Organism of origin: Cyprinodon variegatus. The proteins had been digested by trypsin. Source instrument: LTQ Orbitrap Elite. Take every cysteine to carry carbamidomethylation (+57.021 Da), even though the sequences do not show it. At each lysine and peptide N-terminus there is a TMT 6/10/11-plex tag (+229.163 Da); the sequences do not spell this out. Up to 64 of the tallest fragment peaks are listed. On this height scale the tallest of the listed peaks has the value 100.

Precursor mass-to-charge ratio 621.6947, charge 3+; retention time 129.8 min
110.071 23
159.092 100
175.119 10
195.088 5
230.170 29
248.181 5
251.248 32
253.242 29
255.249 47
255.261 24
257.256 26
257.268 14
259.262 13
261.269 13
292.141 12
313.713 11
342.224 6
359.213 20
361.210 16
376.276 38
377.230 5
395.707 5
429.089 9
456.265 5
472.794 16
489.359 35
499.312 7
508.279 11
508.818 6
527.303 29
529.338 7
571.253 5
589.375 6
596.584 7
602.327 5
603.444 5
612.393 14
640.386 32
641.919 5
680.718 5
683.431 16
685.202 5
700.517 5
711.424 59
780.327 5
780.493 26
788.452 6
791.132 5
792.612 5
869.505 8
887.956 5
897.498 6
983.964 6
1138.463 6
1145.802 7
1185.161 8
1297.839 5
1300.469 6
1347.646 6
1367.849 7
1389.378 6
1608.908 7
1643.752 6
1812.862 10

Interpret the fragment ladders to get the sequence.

Precursor m/z 621.6947 at 3+ works out to 1862.062 Da neutral mass.

y ladder from the C-terminus, baseline water + proton = 19.018:
y1 376.276: +357.258 = K(+229.16)
y2 489.359: +113.083 = L/I
y? 780.493: +291.134 = perhaps Q + Y (order unknown)
Gap between the last y ion and the whole peptide (MH+): 1082.58 = a gap (residues unknown)

b series read N-terminus first; origin at a proton (1.007):
b1 359.213: +358.206 = E with the terminal +229.16
b2 456.265: +97.052 = P
b3 527.303: +71.038 = A
b4 640.386: +113.083 = L/I
b5 711.424: +71.038 = A
b6 897.498: +186.074 = W

b 897.498 plus y 780.493 differs from the neutral mass plus two protons by 186.09 = W

From these steps alone: EPALAWW[gap 291.134]LK. Leu and Ile weigh the same, so both are written L.

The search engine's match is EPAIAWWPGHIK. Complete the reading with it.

- PGH: calculated 291.133, observed 291.134
Its calculated mass is 1862.061 Da, and the precursor gives 1862.062.

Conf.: 0.99
Peak annotations: {"110.071": "imm(H)", "159.092": "imm(W)", "195.088": "internal-GH", "230.170": "whole tag", "292.141": "internal-PGH", "313.713": "y3(2+)", "342.224": "y4(2+)", "359.213": "b1", "376.276": "y1", "456.265": "b2", "489.359": "y2", "499.312": "a3", "527.303": "b3", "612.393": "a4", "640.386": "b4", "683.431": "a5", "711.424": "b5", "780.493": "y5", "869.505": "a6", "897.498": "b6"}